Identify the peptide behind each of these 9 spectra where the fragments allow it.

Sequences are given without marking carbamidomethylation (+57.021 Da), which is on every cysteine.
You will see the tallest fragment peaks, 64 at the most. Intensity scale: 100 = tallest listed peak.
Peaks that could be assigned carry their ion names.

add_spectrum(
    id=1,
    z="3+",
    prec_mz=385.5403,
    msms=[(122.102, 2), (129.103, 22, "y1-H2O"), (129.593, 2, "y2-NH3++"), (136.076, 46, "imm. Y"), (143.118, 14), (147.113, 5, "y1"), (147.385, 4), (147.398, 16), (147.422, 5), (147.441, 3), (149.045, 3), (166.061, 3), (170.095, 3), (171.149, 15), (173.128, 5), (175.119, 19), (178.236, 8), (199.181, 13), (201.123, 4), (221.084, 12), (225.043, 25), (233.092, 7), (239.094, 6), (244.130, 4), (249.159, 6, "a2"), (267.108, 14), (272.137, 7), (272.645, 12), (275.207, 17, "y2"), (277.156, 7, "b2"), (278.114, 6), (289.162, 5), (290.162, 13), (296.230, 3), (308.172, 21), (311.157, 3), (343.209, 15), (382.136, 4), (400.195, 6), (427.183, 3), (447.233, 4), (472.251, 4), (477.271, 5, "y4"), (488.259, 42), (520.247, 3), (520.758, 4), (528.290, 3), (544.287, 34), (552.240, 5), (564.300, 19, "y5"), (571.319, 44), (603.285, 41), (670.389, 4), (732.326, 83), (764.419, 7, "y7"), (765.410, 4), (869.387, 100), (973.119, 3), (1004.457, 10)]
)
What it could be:
#1 LYNSLSSDKK (probable)
Error: +1.0 ppm | Order not shown by the fragments: L1-Y2, S4-L5, S7-D8

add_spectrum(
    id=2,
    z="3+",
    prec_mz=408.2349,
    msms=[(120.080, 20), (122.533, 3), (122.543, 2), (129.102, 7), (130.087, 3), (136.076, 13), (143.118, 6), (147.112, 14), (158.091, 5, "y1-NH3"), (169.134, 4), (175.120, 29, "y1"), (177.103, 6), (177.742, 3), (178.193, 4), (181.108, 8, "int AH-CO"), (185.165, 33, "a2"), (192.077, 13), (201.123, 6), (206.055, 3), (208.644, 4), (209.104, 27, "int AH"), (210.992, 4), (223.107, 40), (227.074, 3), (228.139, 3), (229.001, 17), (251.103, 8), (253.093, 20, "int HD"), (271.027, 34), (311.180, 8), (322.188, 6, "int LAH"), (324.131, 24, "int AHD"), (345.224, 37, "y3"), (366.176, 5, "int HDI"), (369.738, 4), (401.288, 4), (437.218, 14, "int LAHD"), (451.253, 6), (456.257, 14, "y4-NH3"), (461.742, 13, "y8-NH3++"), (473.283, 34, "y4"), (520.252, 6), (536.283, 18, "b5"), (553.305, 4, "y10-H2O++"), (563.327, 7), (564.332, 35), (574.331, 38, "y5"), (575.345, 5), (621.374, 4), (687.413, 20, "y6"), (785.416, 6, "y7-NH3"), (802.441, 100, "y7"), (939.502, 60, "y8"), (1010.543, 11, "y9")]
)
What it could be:
#1 VLAHDITQGLR (secure)
Error: -0.1 ppm | Order not shown by the fragments: V1-L2, G9-L10

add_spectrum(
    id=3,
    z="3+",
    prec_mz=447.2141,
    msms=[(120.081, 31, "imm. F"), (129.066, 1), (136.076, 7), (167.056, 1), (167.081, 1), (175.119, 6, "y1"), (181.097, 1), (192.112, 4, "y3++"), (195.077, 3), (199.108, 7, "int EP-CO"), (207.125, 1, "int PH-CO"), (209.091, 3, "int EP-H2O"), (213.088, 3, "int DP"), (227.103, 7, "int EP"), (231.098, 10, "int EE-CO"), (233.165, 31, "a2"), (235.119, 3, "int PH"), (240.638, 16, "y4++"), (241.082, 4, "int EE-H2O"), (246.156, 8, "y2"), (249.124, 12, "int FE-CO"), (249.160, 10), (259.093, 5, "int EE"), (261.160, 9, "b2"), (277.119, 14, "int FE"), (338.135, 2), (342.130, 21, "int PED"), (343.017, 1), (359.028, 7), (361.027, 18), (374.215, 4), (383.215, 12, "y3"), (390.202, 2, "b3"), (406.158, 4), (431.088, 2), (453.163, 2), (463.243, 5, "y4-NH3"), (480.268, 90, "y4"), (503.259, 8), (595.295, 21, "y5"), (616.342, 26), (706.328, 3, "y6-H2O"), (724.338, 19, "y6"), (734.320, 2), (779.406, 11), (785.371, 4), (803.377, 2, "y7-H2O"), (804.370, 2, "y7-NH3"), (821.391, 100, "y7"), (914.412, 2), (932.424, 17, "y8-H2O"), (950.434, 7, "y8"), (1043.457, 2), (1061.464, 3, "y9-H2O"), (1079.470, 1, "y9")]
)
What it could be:
#1 LFEEPEDPHAR (secure)
Error: +0.0 ppm | Order not shown by the fragments: L1-F2

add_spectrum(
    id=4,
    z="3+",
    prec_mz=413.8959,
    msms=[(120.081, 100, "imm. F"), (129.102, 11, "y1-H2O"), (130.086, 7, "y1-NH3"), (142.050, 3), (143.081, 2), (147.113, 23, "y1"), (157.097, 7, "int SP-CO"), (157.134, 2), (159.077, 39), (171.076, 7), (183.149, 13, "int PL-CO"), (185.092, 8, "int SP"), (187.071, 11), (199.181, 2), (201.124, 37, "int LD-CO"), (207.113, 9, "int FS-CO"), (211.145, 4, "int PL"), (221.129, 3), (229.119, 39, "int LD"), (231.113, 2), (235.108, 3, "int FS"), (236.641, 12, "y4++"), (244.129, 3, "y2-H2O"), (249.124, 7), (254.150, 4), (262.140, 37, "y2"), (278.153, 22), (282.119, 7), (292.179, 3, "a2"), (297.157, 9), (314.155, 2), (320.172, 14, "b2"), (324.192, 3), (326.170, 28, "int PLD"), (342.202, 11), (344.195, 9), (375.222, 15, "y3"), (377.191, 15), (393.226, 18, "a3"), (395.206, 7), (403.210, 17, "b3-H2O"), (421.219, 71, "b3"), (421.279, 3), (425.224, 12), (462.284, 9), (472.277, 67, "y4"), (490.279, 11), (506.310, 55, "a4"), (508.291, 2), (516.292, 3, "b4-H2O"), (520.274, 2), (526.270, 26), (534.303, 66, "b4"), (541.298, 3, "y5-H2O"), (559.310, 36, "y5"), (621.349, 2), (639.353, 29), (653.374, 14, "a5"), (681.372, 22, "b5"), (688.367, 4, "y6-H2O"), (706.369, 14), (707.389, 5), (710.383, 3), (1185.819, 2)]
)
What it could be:
#1 RYTIFSPLDK (secure)
Error: -0.0 ppm | Order not shown by the fragments: R1-Y2

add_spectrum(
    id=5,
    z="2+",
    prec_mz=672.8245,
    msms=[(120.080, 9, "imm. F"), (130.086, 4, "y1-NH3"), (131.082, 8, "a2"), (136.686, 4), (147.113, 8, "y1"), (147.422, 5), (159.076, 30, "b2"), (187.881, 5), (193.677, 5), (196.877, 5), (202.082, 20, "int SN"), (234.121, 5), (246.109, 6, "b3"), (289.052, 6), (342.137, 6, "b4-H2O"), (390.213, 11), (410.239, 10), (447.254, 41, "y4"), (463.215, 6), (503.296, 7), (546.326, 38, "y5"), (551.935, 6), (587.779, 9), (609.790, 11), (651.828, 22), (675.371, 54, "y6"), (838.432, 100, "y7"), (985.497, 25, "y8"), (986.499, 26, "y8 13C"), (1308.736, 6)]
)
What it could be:
#1 TGSNFYEVSNVK (secure)
Error: -1.0 ppm | Order not shown by the fragments: T1-G2, S9-V11

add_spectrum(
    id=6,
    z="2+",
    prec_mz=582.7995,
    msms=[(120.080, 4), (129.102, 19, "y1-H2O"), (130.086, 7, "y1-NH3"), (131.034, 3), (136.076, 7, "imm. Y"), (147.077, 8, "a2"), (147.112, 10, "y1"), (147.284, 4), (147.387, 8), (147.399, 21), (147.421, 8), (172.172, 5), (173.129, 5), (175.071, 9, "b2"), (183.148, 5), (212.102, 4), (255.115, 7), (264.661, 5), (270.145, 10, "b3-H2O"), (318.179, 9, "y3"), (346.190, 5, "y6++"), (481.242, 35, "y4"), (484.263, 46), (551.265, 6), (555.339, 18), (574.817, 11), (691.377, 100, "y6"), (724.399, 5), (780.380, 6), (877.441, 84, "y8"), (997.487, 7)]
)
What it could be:
#1 SSLGEPIYGNK (secure)
Error: +1.9 ppm | Order not shown by the fragments: G4-E5, P6-I7, G9-N10

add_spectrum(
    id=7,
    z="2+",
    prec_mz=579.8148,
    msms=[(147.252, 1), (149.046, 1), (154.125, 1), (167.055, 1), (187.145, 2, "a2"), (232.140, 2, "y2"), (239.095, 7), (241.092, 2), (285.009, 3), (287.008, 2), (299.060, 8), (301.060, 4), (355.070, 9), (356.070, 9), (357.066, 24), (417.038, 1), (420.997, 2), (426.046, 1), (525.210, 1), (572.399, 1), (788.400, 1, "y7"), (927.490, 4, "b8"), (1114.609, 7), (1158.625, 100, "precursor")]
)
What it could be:
#1 TLREQGIEGR (uncertain)

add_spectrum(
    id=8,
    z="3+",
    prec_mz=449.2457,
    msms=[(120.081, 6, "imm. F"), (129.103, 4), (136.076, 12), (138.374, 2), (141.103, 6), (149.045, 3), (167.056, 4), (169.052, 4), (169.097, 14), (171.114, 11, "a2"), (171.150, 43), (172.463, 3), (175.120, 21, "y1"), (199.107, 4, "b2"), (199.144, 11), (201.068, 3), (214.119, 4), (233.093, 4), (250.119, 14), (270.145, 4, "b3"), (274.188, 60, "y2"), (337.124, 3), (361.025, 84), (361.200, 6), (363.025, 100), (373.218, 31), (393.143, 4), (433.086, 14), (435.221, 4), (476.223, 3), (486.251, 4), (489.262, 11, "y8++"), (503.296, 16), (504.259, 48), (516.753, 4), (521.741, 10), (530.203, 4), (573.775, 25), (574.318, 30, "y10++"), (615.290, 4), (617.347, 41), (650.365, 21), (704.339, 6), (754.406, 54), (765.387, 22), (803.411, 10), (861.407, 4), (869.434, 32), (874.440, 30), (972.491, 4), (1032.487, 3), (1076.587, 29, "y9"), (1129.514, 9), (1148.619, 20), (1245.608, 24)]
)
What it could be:
#1 TPAVVAFRDDVR (probable)
Error: +0.2 ppm | Order not shown by the fragments: T1-P2, V5-D10

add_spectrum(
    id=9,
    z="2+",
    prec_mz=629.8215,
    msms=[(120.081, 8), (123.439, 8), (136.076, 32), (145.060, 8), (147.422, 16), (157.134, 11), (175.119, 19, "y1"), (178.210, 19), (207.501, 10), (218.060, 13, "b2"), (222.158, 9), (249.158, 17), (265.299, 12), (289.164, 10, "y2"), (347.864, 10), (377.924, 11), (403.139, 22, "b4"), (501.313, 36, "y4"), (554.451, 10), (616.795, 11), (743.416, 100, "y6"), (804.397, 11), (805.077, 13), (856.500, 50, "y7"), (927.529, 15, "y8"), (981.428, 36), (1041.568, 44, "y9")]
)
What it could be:
#1 GCNAINQLVNR (secure)
Error: +2.9 ppm | Order not shown by the fragments: G1-C2, N6-Q7, L8-V9

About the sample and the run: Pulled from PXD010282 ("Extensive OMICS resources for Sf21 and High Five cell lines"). Species in the dataset: Spodoptera frugiperda and Trichoplusia ni. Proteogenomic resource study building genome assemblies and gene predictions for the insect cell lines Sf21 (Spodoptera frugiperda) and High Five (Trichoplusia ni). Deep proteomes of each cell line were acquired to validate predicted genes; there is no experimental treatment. Proteolysis: trypsin. The peak lists were processed by MaxQuant, which moves fragments of known charge to their 1+ m/z.